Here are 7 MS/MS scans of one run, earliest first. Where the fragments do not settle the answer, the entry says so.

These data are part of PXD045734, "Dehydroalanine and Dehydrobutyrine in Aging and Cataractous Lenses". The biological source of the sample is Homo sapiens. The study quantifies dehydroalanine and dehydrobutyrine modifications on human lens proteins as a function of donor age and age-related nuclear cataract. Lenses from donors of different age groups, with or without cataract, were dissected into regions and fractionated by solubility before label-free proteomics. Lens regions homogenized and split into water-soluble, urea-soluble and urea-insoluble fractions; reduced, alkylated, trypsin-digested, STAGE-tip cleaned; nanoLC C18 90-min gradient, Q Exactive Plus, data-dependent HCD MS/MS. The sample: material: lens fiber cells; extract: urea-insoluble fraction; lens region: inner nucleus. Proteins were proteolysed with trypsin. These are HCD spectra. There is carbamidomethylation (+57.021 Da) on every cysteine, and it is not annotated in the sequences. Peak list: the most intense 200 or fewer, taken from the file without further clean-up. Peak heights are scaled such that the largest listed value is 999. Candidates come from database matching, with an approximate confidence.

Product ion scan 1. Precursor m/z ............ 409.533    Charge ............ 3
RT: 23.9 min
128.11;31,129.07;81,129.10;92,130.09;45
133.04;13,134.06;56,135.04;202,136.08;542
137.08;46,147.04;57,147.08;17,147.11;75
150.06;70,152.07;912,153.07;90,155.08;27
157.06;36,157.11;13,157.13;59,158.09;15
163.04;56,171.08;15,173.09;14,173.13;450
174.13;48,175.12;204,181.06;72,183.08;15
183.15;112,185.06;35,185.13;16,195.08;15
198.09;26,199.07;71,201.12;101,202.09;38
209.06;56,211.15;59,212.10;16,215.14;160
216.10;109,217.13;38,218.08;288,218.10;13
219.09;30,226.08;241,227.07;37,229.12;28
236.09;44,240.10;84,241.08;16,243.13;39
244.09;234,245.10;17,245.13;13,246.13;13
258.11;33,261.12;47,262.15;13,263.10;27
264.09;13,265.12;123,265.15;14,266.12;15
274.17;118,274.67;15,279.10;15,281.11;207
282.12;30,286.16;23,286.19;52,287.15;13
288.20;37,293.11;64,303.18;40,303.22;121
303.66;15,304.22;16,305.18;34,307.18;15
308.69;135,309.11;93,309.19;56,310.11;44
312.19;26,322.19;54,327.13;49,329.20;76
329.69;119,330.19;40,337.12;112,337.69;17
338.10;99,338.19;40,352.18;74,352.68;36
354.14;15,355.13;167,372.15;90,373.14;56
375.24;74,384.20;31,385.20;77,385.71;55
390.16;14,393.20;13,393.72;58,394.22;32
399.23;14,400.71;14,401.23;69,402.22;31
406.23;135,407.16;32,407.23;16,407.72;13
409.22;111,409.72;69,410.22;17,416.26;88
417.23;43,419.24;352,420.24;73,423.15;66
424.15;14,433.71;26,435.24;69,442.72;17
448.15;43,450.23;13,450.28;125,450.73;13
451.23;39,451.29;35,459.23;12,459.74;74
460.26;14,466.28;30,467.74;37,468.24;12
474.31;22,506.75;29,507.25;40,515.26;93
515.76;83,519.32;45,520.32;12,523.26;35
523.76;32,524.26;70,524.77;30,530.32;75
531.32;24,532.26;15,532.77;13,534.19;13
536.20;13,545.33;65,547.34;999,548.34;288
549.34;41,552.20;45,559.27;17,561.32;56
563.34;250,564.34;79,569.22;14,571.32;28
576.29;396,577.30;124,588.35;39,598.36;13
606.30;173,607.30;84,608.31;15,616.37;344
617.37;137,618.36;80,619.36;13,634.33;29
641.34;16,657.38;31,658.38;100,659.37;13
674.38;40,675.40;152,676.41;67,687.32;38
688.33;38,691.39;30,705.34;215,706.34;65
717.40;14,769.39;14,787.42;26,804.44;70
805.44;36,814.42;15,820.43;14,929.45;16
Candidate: unassigned

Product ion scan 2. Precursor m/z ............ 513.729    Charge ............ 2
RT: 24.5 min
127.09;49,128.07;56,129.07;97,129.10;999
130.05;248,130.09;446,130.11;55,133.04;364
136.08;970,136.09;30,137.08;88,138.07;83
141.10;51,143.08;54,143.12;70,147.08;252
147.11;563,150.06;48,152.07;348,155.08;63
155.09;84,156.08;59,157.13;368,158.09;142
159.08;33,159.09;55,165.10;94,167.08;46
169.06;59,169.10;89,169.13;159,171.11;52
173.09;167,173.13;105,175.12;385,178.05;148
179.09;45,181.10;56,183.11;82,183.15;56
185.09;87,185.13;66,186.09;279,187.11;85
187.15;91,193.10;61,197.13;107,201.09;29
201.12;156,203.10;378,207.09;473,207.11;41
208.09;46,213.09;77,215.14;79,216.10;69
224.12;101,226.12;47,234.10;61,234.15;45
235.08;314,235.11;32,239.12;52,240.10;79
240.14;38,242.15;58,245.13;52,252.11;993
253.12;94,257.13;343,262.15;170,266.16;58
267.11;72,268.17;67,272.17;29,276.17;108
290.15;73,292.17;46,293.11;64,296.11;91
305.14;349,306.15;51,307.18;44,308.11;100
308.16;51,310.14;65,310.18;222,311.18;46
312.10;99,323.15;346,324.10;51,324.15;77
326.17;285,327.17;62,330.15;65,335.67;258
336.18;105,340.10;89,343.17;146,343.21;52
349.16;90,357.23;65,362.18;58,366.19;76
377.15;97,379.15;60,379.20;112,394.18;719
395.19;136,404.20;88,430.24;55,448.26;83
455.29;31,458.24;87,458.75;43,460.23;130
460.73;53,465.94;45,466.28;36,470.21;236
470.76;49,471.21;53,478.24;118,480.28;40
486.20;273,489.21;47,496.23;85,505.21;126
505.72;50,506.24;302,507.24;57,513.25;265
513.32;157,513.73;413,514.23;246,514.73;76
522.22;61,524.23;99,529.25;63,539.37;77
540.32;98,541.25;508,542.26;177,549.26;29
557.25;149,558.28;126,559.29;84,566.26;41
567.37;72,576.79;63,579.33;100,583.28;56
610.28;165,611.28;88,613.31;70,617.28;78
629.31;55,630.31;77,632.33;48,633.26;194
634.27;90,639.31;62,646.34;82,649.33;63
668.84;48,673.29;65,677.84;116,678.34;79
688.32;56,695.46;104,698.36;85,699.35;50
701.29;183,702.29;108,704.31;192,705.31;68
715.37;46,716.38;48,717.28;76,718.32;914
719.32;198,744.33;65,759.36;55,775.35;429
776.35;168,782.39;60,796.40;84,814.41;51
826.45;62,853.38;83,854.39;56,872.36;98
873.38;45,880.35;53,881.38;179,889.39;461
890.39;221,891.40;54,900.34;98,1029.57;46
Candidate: not identified

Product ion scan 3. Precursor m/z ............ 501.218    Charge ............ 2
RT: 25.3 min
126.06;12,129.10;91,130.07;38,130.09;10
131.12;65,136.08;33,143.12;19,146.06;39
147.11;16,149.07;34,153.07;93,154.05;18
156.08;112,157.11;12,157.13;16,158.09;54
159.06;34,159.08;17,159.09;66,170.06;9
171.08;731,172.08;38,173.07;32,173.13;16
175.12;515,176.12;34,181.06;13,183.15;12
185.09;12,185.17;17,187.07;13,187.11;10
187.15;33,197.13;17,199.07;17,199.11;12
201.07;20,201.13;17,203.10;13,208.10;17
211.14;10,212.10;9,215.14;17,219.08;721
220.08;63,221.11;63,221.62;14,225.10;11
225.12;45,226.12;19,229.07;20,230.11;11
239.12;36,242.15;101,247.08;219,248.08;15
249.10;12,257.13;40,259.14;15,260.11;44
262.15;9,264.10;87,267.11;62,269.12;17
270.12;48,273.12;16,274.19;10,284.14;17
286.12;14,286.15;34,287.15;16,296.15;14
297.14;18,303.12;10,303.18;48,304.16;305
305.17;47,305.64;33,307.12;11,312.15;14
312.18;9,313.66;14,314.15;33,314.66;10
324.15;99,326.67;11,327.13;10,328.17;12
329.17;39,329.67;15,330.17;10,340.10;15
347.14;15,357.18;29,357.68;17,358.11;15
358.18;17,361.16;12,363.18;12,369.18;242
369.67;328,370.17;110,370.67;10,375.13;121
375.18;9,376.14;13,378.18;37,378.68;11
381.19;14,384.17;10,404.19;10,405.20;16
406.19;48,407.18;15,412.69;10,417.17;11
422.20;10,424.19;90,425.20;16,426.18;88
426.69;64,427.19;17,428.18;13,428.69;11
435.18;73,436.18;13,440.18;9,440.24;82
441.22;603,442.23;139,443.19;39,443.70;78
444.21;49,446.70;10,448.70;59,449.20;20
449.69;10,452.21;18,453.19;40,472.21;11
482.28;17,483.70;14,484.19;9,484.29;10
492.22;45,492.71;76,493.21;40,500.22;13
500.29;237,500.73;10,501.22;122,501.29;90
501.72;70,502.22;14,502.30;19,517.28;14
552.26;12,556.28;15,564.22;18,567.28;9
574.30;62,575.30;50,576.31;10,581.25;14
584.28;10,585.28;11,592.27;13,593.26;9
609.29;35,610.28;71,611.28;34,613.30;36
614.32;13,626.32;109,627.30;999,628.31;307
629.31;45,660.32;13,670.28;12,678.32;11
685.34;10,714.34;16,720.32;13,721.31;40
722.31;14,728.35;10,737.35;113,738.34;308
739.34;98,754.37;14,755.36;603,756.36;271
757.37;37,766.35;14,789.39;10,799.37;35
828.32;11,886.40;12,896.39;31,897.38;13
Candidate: DMQWHQ[Deamidated]R, 98%
Modified residues: deamidation on Q6
Residues the ladder does not order: none
What each peak is:
y1: 175.12
y2: 304.16
y3: 441.22
y4: 627.30
y4(2+): 314.15
y5: 755.36
y5(2+): 378.18
y6: 886.40
y6(2+): 443.70
b2: 247.08
b3: 375.13
y1-H2O: 157.11
y1-NH3: 158.09
y2-H2O: 286.15
y3-NH3: 424.19
y4-NH3: 610.28
y4-NH3(2+): 305.64
y5-NH3: 738.34
y5-NH3(2+): 369.67
b2-H2O: 229.07
b3-NH3: 358.11
a2: 219.08
a3: 347.14
prec-H2O(2+): 492.22
prec-NH3(2+): 492.71
prec(2+): 501.22
int. HQ[Deamidated]-CO: 239.12
int. MQ: 260.11
int. HQ[Deamidated]: 267.11
int. WH-CO: 296.15
int. WH: 324.15
int. QWH: 452.21
int. QWHQ[Deamidated]: 581.25
Imm-W: 159.09
y1 isotope: 176.12
a2 isotope: 220.08
b2 isotope: 248.08
y2-H2O isotope: 287.15
y2 isotope: 305.17
y4(2+) isotope: 314.66
y5-NH3(2+) isotope: 370.17
b3 isotope: 376.14
y5(2+) isotope: 378.68
y3-NH3 isotope: 425.20
y3 isotope: 442.23
y6(2+) isotope: 444.21
prec-NH3(2+) isotope: 493.21
prec(2+) isotope: 501.72
prec(2+) 2nd isotope: 502.22
y4-NH3 isotope: 611.28
y4 isotope: 628.31
y4 2nd isotope: 629.31
y5-NH3 isotope: 739.34
y5 isotope: 756.36
y5 2nd isotope: 757.37

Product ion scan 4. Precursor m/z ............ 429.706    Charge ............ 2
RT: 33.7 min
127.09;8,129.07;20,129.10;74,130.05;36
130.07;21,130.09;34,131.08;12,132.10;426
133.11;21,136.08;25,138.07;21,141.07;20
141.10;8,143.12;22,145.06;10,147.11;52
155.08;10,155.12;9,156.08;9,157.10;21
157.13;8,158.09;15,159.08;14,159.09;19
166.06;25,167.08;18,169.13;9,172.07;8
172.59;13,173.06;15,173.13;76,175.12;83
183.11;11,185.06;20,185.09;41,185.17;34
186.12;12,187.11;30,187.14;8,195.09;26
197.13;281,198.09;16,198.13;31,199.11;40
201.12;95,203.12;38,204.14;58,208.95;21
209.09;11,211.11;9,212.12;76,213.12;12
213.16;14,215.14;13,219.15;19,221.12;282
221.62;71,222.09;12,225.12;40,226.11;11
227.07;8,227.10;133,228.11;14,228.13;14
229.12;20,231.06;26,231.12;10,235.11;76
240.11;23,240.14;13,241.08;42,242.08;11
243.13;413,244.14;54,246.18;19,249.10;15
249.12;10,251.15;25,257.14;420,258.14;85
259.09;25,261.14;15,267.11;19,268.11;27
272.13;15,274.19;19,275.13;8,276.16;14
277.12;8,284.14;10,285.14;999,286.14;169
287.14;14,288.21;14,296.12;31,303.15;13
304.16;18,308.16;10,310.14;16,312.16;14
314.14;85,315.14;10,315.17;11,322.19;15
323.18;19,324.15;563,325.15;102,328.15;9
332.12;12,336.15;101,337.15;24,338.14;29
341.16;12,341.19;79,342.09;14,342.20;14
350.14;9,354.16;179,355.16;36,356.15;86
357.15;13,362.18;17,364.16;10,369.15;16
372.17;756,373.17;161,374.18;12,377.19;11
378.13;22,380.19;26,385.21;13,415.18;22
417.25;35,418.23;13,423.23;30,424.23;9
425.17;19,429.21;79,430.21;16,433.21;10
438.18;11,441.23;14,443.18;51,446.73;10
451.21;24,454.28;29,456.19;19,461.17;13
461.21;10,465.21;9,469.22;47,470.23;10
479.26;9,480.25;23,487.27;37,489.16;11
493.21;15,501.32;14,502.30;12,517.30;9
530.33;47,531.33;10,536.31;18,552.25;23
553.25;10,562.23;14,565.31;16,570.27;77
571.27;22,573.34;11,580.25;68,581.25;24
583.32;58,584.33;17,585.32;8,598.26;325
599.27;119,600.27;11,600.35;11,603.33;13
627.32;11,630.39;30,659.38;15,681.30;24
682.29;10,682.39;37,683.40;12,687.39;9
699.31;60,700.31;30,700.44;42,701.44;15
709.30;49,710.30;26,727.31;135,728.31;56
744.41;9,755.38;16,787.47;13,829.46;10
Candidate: HFSPEEL, 95%
Modified residues: none
Residues the ladder does not order: H1-F2
What each peak is:
y1: 132.10
y2: 261.14
b2: 285.14
b3: 372.17
b4: 469.22
b5: 598.26
b6: 727.31
y2-H2O: 243.13
b3-H2O: 354.16
b4-H2O: 451.21
b4-H2O(2+): 226.11
b5-H2O: 580.25
b6-H2O: 709.30
a2: 257.14
a4: 441.23
a5: 570.27
a6: 699.31
int. SP-CO: 157.10
int. SP-H2O: 167.08
int. SP: 185.09
int. PE-CO: 199.11
int. PE-H2O: 209.09
int. PE: 227.10
int. FS: 235.11
int. EE-H2O: 241.08
int. EE: 259.09
int. SPE-H2O: 296.12
int. SPE: 314.14
int. PEE-H2O: 338.14
int. PEE: 356.15
int. SPEE: 443.18
y1 isotope: 133.11
int. PE isotope: 228.11
y2-H2O isotope: 244.14
a2 isotope: 258.14
b2 isotope: 286.14
int. SPE isotope: 315.14
b3-H2O isotope: 355.16
int. PEE isotope: 357.15
b3 isotope: 373.17
b3 2nd isotope: 374.18
b4 isotope: 470.23
a5 isotope: 571.27
b5-H2O isotope: 581.25
b5 isotope: 599.27
b5 2nd isotope: 600.27
a6 isotope: 700.31
b6-H2O isotope: 710.30
b6 isotope: 728.31

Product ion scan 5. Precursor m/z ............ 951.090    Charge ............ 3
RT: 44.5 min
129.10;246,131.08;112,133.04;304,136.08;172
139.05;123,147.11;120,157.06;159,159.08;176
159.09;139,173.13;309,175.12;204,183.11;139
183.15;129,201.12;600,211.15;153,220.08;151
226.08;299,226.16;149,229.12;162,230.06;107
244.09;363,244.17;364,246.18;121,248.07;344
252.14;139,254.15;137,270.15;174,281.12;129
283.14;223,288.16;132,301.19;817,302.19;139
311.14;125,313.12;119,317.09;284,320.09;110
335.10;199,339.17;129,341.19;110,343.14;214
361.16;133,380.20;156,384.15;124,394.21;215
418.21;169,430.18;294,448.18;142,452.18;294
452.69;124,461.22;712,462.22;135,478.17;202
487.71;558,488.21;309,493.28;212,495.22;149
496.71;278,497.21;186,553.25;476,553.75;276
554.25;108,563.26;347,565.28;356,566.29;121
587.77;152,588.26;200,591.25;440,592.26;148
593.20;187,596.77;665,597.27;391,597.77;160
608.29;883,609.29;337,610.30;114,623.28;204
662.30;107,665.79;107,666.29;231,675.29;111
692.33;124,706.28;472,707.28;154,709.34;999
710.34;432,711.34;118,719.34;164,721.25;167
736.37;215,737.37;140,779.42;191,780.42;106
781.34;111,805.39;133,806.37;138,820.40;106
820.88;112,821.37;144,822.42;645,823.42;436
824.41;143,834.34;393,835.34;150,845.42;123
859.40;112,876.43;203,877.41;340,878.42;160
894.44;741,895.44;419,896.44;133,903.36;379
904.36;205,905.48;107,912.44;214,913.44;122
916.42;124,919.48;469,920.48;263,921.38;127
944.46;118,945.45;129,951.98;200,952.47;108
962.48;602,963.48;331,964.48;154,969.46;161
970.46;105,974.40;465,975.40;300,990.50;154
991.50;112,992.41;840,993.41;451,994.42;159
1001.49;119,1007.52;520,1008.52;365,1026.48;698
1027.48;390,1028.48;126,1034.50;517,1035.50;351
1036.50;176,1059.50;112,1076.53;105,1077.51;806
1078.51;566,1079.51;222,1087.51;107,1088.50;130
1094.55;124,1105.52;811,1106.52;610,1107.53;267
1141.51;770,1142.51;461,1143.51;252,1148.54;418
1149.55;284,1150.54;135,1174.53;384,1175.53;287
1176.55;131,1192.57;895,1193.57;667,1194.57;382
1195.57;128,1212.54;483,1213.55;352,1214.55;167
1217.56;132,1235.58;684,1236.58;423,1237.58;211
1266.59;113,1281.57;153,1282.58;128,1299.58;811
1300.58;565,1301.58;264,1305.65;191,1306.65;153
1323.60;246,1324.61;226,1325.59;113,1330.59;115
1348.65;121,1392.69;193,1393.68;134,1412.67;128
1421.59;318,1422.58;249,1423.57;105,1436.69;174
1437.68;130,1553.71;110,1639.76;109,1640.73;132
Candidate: LPS[Phospho]NVDQSALSCSLSADGM[Oxidation]LTFCGPK, 95%
Modified residues: phosphorylation on S3 and oxidation on M19
Residues the ladder does not order: L1-P2, S3-V5, L10-S13
What each peak is:
y1: 147.11
y2: 244.17
y3: 301.19
y4: 461.22
y5: 608.29
y6: 709.34
y7: 822.42
y8: 969.46
y9: 1026.48
y10: 1141.51
y11: 1212.54
y12: 1299.58
y13: 1412.67
b2: 211.15
b5: 591.25
b6: 706.28
b7: 834.34
b8: 921.38
b9: 992.41
y1-H2O: 129.10
y2-H2O: 226.16
y9-CH4SO: 962.48
y10-CH4SO: 1077.51
y11-CH4SO: 1148.54
y12-CH4SO: 1235.58
y12-H2O: 1281.57
b4-H3PO4: 394.21
b5-H3PO4: 493.28
b7-H3PO4: 736.37
b8-H2O: 903.36
b9-H3PO4: 894.44
b9-H2O: 974.40
b10-H3PO4: 1007.52
b11-H3PO4: 1094.55
b11-H2O: 1174.53
b13-H2O: 1421.59
a2: 183.15
a5: 563.26
int. SA-CO: 131.08
int. SA: 159.08
int. LS-CO: 173.13
int. LS-H2O: 183.11
int. LS: 201.12
int. SC-CO: 220.08
int. SC-H2O: 230.06
int. DQ: 244.09
int. SC: 248.07
int. SLS-H2O: 270.15
int. SLS: 288.16
int. SCS-H2O: 317.09
int. DGM[Oxidation]: 320.09
int. SCS: 335.10
int. LSC-H2O: 343.14
int. LSC: 361.16
int. LSCS: 448.18
int. PS[Phospho]NVD: 593.20
int. PS[Phospho]NVDQ: 721.25
Imm-C(cam): 133.04
y3 isotope: 302.19
y4 isotope: 462.22
b5 isotope: 592.26
y5 isotope: 609.29
y5 2nd isotope: 610.30
b6 isotope: 707.28
y6 isotope: 710.34
y6 2nd isotope: 711.34
b7-H3PO4 isotope: 737.37
b7 isotope: 835.34
b9-H3PO4 isotope: 895.44
b9-H3PO4 2nd isotope: 896.44
b8-H2O isotope: 904.36
y9-CH4SO isotope: 963.48
y9-CH4SO 2nd isotope: 964.48
y8 isotope: 970.46
b9-H2O isotope: 975.40
b9 isotope: 993.41
b9 2nd isotope: 994.42
b10-H3PO4 isotope: 1008.52
y9 isotope: 1027.48
y9 2nd isotope: 1028.48
y10-CH4SO isotope: 1078.51
y10-CH4SO 2nd isotope: 1079.51
y10 isotope: 1142.51
y10 2nd isotope: 1143.51
y11-CH4SO isotope: 1149.55
y11-CH4SO 2nd isotope: 1150.54
b11-H2O isotope: 1175.53
y11 isotope: 1213.55
y11 2nd isotope: 1214.55
y12-CH4SO isotope: 1236.58
y12-CH4SO 2nd isotope: 1237.58
y12-H2O isotope: 1282.58
y12 isotope: 1300.58
y12 2nd isotope: 1301.58
b13-H2O isotope: 1422.58

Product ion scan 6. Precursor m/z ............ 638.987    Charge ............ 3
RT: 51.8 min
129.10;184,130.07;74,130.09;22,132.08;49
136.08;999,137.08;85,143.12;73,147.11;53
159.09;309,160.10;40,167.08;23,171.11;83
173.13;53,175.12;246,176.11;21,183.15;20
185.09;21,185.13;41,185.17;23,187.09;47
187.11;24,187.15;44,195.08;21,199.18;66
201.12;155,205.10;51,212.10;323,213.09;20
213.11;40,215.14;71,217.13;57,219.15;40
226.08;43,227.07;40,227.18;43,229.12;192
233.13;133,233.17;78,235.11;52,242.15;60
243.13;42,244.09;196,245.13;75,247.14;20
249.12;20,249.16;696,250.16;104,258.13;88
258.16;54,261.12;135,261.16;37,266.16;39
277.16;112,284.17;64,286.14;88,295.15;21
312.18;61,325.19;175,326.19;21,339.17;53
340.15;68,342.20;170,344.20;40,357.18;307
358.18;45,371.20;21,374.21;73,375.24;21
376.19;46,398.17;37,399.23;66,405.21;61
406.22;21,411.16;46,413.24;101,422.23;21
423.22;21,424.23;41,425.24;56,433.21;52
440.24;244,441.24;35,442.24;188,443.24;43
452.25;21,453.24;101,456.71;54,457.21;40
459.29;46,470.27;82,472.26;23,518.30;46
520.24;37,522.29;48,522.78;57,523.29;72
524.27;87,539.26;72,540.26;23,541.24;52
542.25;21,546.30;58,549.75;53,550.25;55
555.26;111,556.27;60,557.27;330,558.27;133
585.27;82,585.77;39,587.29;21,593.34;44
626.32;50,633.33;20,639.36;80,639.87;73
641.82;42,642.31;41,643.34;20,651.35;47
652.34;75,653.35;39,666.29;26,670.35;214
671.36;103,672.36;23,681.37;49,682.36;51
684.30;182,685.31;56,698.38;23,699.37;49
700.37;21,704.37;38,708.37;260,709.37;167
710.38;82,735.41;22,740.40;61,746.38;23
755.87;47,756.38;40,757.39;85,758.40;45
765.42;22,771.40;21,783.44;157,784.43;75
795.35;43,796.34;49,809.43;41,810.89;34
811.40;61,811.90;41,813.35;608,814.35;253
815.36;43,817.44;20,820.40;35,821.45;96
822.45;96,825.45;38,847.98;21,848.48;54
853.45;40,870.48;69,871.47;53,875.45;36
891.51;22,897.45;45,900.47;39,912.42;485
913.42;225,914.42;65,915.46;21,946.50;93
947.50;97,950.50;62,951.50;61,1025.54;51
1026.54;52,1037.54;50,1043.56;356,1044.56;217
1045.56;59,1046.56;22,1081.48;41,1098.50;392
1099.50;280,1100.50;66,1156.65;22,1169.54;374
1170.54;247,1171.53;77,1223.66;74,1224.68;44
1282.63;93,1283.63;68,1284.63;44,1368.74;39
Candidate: YLQDLLAWVEEN[Deamidated]QHR, 98%
Modified residues: deamidation on N12
Residues the ladder does not order: Y1-L2
What each peak is:
y1: 175.12
y2: 312.18
y3: 440.24
y4: 555.26
y6: 813.35
y7: 912.42
y7(2+): 456.71
y8: 1098.50
y8(2+): 549.75
y9: 1169.54
y9(2+): 585.27
y10: 1282.63
y10(2+): 641.82
y12(2+): 755.87
b2: 277.16
b3: 405.21
b4: 520.24
b5: 633.33
b7: 817.44
y2-NH3: 295.15
y3-NH3: 423.22
y6-H2O: 795.35
y6-H2O(2+): 398.17
y8-NH3: 1081.48
y8-NH3(2+): 541.24
y13-H2O(2+): 810.89
a2: 249.16
int. LA: 185.13
int. LL-CO: 199.18
int. DL-CO: 201.12
int. LL: 227.18
int. DL: 229.12
int. LQ: 242.15
int. QD: 244.09
int. DLL: 342.20
int. LQD: 357.18
int. DLLA: 413.24
int. LQDL: 470.27
Imm-Y: 136.08
Imm-W: 159.09
Imm-Y isotope: 137.08
Imm-W isotope: 160.10
a2 isotope: 250.16
int. LQD isotope: 358.18
b3 isotope: 406.22
y3 isotope: 441.24
y7(2+) isotope: 457.21
y8(2+) isotope: 550.25
y9(2+) isotope: 585.77
y10(2+) isotope: 642.31
y13-H2O(2+) isotope: 811.40
y13-H2O(2+) 2nd isotope: 811.90
y6 isotope: 814.35
y6 2nd isotope: 815.36
y7 isotope: 913.42
y7 2nd isotope: 914.42
y8 isotope: 1099.50
y8 2nd isotope: 1100.50
y9 isotope: 1170.54
y10 isotope: 1283.63
y10 2nd isotope: 1284.63

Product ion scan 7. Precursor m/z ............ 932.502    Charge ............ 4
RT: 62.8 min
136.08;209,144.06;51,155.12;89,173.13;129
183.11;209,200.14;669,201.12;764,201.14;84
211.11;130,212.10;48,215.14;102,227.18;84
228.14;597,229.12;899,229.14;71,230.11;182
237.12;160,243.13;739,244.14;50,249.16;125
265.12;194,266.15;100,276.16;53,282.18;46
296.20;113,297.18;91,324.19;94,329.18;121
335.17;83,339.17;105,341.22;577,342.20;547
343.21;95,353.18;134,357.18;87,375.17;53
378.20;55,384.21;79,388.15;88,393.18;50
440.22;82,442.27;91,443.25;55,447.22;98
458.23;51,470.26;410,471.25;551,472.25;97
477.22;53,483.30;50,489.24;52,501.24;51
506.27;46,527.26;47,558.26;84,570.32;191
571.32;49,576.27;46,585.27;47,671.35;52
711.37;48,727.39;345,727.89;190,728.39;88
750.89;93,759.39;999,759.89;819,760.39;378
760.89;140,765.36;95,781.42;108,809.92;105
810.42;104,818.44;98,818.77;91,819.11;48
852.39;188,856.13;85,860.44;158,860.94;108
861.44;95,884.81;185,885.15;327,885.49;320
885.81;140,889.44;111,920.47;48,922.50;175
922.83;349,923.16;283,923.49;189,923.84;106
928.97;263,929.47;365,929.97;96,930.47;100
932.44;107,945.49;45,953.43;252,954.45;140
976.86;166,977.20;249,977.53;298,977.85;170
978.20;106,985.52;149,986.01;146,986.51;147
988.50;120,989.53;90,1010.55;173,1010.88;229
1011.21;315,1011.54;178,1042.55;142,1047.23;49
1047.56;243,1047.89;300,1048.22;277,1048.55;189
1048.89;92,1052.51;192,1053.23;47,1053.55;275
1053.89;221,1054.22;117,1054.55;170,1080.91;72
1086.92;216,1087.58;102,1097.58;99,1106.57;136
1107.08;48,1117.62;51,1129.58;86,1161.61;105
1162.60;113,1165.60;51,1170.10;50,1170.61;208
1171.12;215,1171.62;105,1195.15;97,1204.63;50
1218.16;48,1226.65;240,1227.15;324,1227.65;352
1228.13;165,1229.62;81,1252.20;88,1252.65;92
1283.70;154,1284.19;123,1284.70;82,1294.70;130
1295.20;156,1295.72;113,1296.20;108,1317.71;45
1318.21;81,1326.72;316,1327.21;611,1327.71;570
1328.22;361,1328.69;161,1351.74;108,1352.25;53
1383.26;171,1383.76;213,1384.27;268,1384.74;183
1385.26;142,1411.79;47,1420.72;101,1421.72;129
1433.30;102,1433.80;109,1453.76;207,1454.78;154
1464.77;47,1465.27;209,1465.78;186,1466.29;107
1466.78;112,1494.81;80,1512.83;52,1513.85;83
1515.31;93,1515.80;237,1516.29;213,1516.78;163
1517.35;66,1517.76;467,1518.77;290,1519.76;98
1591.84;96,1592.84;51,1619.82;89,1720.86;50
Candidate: NLLEVQTYISILQQ[Deamidated]IIHTTPPASIVTSGM[Oxidation]REEK, 50%
What each peak is:
y2: 276.16
y6: 765.36
y7: 852.39
y8: 953.43
y8(2+): 477.22
y9: 1052.51
y10: 1165.60
y11: 1252.65
y13: 1420.72
y14: 1517.76
y14(2+): 759.39
y15(2+): 809.92
y16(2+): 860.44
y17(2+): 928.97
y18(2+): 985.52
y20(2+): 1106.57
y21(2+): 1170.61
y22(3+): 818.44
y23(2+): 1283.70
y23(3+): 856.13
y24(2+): 1327.21
y25(3+): 922.83
y26(2+): 1465.27
y27(2+): 1515.80
y28(3+): 1053.55
y30(3+): 1129.58
b2: 228.14
b3: 341.22
b4: 470.26
b10: 1161.61
y8-CH4SO: 889.44
y9-CH4SO: 988.50
y14-CH4SO: 1453.76
y14-CH4SO(2+): 727.39
y20-H2O(2+): 1097.58
y22-H2O(2+): 1218.16
y24-CH4SO(2+): 1295.20
y24-H2O(2+): 1318.21
b2-NH3: 211.11
b3-NH3: 324.19
b7-NH3: 781.42
a2: 200.14
a4: 442.27
int. IS-CO: 173.13
int. IS-H2O: 183.11
int. IS: 201.12
int. QT-H2O: 212.10
int. LE-CO: 215.14
int. LL: 227.18
int. EV: 229.12
int. QT: 230.11
int. TY-CO: 237.12
int. LE: 243.13
int. TY: 265.12
int. PPA: 266.15
int. VQT: 329.18
int. EVQ-H2O: 339.17
int. LEV: 342.20
int. PPAS: 353.18
int. EVQ: 357.18
int. QTY-H2O: 375.17
int. TYI: 378.20
int. QTY: 393.18
int. EVQT: 458.23
int. QTYI: 506.27
Imm-Y: 136.08
a2 isotope: 201.14
b2 isotope: 229.14
int. LE isotope: 244.14
int. LEV isotope: 343.21
y14-CH4SO(2+) isotope: 727.89
y14-CH4SO(2+) 2nd isotope: 728.39
y14(2+) isotope: 759.89
y14(2+) 2nd isotope: 760.39
y14(2+) 3rd isotope: 760.89
y15(2+) isotope: 810.42
y22(3+) isotope: 818.77
y22(3+) 2nd isotope: 819.11
y16(2+) isotope: 860.94
y16(2+) 2nd isotope: 861.44
y25(3+) isotope: 923.16
y25(3+) 2nd isotope: 923.49
y17(2+) isotope: 929.47
y17(2+) 2nd isotope: 929.97
y17(2+) 3rd isotope: 930.47
y18(2+) isotope: 986.01
y18(2+) 2nd isotope: 986.51
y28(3+) isotope: 1053.89
y28(3+) 2nd isotope: 1054.22
y28(3+) 3rd isotope: 1054.55
y20(2+) isotope: 1107.08
y21(2+) isotope: 1171.12
y21(2+) 2nd isotope: 1171.62
y23(2+) isotope: 1284.19
y23(2+) 2nd isotope: 1284.70
y24(2+) isotope: 1327.71
y24(2+) 2nd isotope: 1328.22
y13 isotope: 1421.72
y14-CH4SO isotope: 1454.78
y26(2+) isotope: 1465.78
y26(2+) 2nd isotope: 1466.29
y26(2+) 3rd isotope: 1466.78
y27(2+) isotope: 1516.29
y27(2+) 2nd isotope: 1516.78
y14 isotope: 1518.77